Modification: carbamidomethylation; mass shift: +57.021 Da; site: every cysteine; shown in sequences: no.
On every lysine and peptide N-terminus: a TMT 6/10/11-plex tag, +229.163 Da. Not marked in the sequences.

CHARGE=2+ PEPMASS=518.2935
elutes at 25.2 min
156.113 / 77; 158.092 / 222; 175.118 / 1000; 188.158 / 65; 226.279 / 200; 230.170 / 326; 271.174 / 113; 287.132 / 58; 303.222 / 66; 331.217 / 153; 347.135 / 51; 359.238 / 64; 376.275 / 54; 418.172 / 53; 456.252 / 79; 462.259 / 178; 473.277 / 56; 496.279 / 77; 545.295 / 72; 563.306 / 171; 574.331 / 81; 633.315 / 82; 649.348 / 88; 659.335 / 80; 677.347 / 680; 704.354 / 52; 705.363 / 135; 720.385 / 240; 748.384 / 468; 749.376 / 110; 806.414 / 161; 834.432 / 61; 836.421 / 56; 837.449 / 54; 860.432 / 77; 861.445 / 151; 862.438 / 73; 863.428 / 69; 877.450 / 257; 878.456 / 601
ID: TMTNALR
Conf.: very strong, 99%
Alternatives: none found
Modified residues: only the fixed ones
Molecular formula: C40[13C]4H79N12[15N]O13S
Precursor error: -2.0 ppm
Intensity explained: 66%
Backbone bonds with an ion: 6 of 6
Protein's organism: Homo sapiens
Observed mass: 1034.572 Da
Order taken from the database: none
Identified fragments: 175.12 is y1+; 677.35 is b4+; 748.38 is b5+; 230.17 is whole tag; 720.39 is a5+; 158.09 is y1-NH3+; 462.26 is b2+; 563.31 is b3+; 331.22 is b1+; 705.36 is y6+; 271.17 is y2-NH3+; 649.35 is a4+; 574.33 is y5+; 659.34 is b4-H2O+; 456.25 is y4-NH3+; 545.30 is b3-H2O+; 303.22 is a1+; 359.24 is y3+; 287.13 is internal TNA; 473.28 is y4+; 418.17 is internal MTNA; 347.14 is internal MTN

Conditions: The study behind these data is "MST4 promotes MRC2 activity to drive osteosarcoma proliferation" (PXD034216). The sample was taken from Homo sapiens. Sample conditions: strain: SaOS-2; material: osteosarcoma cells; tmt mix: MST4 overexpression and empty vector control, three replicates each. Digestion protease: trypsin. Mass spectrometer: Orbitrap Fusion. Fragmentation method: HCD.